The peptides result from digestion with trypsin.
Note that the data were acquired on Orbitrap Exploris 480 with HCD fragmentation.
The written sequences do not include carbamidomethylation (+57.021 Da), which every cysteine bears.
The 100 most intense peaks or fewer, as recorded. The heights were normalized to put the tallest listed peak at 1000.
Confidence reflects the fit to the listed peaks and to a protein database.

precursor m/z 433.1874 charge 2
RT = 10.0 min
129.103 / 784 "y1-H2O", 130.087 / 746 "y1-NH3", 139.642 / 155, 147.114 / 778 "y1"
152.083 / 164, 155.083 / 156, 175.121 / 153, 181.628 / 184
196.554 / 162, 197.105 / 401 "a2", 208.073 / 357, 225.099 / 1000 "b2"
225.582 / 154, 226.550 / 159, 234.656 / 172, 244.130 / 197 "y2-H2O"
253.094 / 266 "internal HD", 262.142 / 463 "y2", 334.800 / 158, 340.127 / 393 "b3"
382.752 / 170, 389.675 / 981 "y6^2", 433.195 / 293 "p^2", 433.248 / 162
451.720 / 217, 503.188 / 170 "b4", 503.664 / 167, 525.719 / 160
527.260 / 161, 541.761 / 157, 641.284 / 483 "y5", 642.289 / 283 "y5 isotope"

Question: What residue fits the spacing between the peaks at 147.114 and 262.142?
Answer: Difference 115.028, in line with aspartate (D) (residue mass 115.027).

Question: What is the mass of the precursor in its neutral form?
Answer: In daltons, 864.360, from (m/z − 1.00728) × 2.

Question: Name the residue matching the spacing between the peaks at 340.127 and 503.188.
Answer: Difference 163.061, in line with tyrosine (Y) (residue mass 163.063).

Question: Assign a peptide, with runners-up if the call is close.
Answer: SHDYTDK (confident)